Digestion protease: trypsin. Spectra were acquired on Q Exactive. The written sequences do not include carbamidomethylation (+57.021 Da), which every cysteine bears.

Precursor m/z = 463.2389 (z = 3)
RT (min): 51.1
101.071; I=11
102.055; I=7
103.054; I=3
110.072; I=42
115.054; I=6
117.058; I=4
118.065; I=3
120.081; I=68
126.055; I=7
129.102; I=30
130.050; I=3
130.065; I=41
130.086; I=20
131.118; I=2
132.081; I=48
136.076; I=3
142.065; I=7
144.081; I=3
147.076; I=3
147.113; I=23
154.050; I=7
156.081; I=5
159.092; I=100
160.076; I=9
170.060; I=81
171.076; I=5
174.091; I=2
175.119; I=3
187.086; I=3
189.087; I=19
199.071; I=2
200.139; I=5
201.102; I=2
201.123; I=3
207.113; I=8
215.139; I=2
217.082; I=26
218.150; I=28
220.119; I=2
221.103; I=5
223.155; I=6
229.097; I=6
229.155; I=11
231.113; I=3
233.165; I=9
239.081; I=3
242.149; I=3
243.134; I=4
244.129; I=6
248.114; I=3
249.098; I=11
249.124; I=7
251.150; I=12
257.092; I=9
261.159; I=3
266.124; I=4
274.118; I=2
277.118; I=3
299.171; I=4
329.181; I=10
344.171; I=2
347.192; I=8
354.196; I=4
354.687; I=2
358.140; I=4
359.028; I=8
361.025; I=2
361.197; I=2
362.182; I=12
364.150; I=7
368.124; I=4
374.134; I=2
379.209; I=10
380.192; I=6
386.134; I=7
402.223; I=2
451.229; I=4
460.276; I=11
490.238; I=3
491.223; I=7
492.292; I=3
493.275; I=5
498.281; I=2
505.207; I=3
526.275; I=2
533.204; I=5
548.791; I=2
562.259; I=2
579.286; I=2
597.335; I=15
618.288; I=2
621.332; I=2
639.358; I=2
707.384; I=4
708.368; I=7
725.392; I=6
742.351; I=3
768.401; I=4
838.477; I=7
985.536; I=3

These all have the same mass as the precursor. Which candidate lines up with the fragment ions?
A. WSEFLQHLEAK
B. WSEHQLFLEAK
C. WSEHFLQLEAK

A. Compare the matched b and y ions: 11 for A, 7 for B and 7 for C.

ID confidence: very high
Fragment annotation:
mz,ion
101.071,immonium Q
102.055,immonium E
110.072,immonium H
120.081,immonium F
129.102,y1-H2O
130.086,y1-NH3
147.113,y1
159.092,immonium W
200.139,y2-H2O
201.123,y2-NH3
218.150,y2
274.118,b2
299.171,y5++
329.181,y3-H2O
347.192,y3
354.196,y6-H2O++
354.687,y6-NH3++
362.182,int HLE-H2O
364.150,int SEF
379.209,int LQH
380.192,int HLE
451.229,int HLEA
460.276,y4
492.292,int LQHL
493.275,y8++
526.275,int FLQH
548.791,y9-H2O++
597.335,y5
707.384,y6-H2O
708.368,y6-NH3
725.392,y6
838.477,y7
985.536,y8